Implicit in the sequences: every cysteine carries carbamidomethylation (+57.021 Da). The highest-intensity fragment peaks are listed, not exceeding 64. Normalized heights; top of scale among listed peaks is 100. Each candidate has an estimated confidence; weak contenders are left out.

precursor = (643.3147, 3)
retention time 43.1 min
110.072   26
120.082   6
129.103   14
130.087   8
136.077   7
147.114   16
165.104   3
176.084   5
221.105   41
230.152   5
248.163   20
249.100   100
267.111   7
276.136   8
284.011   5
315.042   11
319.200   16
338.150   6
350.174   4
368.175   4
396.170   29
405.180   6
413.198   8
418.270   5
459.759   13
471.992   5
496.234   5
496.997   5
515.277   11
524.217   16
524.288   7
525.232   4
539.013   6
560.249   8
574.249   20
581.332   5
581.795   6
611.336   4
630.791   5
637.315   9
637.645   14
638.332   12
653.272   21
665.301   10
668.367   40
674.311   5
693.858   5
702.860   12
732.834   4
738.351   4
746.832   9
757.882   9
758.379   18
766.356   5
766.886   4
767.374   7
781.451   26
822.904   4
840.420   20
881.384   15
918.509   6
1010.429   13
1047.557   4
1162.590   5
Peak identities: 110.072 is immonium H, 120.082 is immonium F, 129.103 is y(1)-H2O, 130.087 is y(1)-NH3, 136.077 is immonium Y, 147.114 is y(1), 221.105 is a(2), 230.152 is y(2)-H2O, 248.163 is y(2), 249.100 is b(2), 267.111 is int EH, 276.136 is int FQ, 319.200 is y(3), 350.174 is int SYV, 368.175 is a(3), 396.170 is b(3), 405.180 is int FQE, 413.198 is int HFQ, 418.270 is y(4), 459.759 is y(8)++, 515.277 is y(9)-H2O++, 574.249 is b(9)++, 581.332 is y(5), 581.795 is y(10)++, 630.791 is b(10)++, 637.315 is parent-H2O+++, 637.645 is parent-NH3+++, 638.332 is y(11)++, 653.272 is b(5), 665.301 is b(11)-H2O++, 668.367 is y(6), 674.311 is b(11)++, 693.858 is y(12)-H2O++, 702.860 is y(12)++, 746.832 is b(12)-H2O++, 757.882 is y(13)-H2O++, 758.379 is y(13)-NH3++, 766.356 is b(6), 766.886 is y(13)++, 781.451 is y(7), 840.420 is y(14)++, 881.384 is b(7), 918.509 is y(8), 1010.429 is b(8), 1047.557 is y(9), 1162.590 is y(10)
Best candidate: (pyro)-QHFQELDEHISYVATK
Estimated probability: 0.99
Modifications: cyclisation to pyroglutamate on the N-terminus; Precursor error: +5.7 ppm; Explained intensity: 86%; Cleavages seen: 14 of 15; Source protein: Exocyst complex component 5 (EXOC5, O00471); Residues: 94-109; Protein's organism: Homo sapiens; Residues the ladder does not order: Q1-H2

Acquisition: In terms of species, the sample is from Homo sapiens. Fragmentation was carried out by HCD.